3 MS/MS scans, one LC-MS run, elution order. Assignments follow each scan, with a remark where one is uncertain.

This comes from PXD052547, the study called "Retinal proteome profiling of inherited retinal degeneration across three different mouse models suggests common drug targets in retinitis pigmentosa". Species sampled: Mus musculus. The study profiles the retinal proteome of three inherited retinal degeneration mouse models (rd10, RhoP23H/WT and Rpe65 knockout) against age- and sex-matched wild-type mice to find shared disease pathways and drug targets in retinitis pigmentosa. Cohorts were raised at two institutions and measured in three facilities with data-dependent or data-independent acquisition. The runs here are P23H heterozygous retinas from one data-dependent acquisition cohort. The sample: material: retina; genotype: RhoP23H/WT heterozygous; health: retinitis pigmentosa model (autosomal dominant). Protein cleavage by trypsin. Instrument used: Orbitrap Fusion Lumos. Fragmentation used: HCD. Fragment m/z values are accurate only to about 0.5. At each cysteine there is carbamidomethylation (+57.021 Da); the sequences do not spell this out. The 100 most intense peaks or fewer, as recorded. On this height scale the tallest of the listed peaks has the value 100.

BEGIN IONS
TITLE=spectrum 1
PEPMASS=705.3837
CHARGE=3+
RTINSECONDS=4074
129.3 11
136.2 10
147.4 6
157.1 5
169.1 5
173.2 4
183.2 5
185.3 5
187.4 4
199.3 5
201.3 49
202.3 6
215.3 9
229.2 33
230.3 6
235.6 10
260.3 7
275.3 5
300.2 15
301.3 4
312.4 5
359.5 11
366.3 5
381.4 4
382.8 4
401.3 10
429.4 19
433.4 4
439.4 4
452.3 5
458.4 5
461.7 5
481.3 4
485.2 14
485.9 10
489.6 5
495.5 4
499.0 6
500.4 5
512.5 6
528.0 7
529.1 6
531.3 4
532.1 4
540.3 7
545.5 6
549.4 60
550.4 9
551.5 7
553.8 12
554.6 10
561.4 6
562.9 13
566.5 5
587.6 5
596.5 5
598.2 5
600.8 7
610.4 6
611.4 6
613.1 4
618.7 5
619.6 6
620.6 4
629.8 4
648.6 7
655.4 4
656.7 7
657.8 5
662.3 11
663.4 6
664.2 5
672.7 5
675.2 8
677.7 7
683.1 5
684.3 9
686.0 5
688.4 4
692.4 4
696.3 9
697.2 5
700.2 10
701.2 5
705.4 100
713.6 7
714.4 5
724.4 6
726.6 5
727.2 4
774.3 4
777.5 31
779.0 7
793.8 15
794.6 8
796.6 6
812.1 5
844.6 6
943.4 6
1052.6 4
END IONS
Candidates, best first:
1) VYSPHVLNLTLVDLPGM[Oxidation]TK with an M+1 precursor	0.85
Elemental formula: C96H157N23O28S
Theoretical neutral mass: 2112.1289 Da
Observed mass: 2113.129 Da (M+1 peak)
Order not fixed by the main ion series: V1-L7, N8-L9, G16-T18
Marked peaks: 549.4 y5, 777.5 y7, 429.4 b4-H2O, 562.9 b10++, 662.3 y6, 136.2 imm(Y), 550.4 y5 iso1, 512.5 b9++, 619.6 b11++, 147.4 y1, 663.4 y6 iso1, 796.6 b7, 726.6 b13++, 452.3 y4, 495.5 y9++, 531.3 y5-H2O, 655.4 a6

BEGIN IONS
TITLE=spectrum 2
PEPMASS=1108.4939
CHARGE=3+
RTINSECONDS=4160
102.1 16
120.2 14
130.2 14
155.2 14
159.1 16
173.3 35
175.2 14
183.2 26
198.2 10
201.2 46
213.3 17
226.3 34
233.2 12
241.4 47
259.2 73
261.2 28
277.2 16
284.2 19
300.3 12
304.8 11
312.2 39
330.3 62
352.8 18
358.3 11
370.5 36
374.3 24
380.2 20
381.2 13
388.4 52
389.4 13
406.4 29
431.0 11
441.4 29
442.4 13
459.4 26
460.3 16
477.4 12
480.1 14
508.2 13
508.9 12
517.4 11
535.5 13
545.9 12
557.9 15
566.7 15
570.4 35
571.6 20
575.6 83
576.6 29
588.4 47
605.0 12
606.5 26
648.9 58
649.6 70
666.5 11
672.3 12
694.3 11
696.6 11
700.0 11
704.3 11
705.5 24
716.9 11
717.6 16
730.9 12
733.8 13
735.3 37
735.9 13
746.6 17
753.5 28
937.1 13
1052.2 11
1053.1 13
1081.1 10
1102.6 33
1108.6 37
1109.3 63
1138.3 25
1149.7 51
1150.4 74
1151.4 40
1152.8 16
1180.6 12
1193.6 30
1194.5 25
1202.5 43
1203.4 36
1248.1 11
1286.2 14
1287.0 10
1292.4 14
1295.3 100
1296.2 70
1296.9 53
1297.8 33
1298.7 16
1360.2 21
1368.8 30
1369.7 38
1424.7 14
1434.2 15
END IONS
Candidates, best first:
1) EAEEEFWQNQ[Deamidated]HPQPYIFPDSPGGTSFER	0.40
2) EAEEEFWQN[Deamidated]QHPQPYIFPDSPGGTSFER	0.25
3) EAEEEFWQNQHPQ[Deamidated]PYIFPDSPGGTSFER	0.20
4) EAEEEFWQ[Deamidated]NQHPQPYIFPDSPGGTSFER	0.05
Same sequence; the site is what is uncertain.
Observed mass: 3322.460 Da
Marked peaks for the leading candidate: 1295.3 y22++, 575.6 y11++, 330.3 b3, 1296.9 y12, 1149.7 y11, 588.4 b5, 201.2 b2, 1202.5 y21++, 312.2 b3-H2O, 735.3 b6, 570.4 b5-H2O, 173.3 a2, 226.3 y3++, 1297.8 y12 iso1, 1102.6 precursor-H2O+++, 1368.8 y23++, 441.4 b4-H2O, 753.5 y7, 459.4 b4, 183.2 b2-H2O, 1138.3 y20++, 705.5 y13++, 159.1 imm(W), 102.1 a1, 1286.2 b21++ or y22-H2O++, 120.2 imm(F), 175.2 y1, 696.6 y6, 1081.1 y19++

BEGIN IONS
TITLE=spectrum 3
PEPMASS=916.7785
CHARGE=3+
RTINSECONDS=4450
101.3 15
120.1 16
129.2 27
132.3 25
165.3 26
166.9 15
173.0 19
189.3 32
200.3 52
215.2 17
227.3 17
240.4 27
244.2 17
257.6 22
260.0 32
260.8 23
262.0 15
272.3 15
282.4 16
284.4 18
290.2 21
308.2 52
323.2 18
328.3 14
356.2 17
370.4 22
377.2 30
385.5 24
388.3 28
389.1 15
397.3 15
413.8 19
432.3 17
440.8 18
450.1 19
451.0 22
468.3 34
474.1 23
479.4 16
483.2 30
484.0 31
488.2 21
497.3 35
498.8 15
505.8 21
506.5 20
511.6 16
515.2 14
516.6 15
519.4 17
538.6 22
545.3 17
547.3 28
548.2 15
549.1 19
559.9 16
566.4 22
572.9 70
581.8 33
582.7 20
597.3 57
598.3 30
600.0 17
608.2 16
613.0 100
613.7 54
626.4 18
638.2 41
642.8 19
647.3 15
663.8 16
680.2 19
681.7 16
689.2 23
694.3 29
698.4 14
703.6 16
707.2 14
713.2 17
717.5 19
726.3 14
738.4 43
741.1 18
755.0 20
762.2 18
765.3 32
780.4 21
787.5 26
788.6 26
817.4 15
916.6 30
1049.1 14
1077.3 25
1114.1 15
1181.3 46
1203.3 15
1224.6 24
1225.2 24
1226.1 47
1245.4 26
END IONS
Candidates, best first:
1) FCCEPAGGLTSLTEPPKGPGFGVQAGL with an M+1 precursor	0.90
Elemental formula: C121H187N31O38S2
Theoretical neutral mass: 2746.3095 Da
Observed mass: 2747.314 Da (M+1 peak)
Order not fixed by the main ion series: F1-C2, G7-E14, P15-V23
Marked peaks: 613.0 y13++, 597.3 b4, 308.2 b2, 468.3 b3, 189.3 y2, 765.3 b6, 260.0 y3, 694.3 b5, 388.3 y4, 132.3 y1, 1224.6 y13, 120.1 imm(F)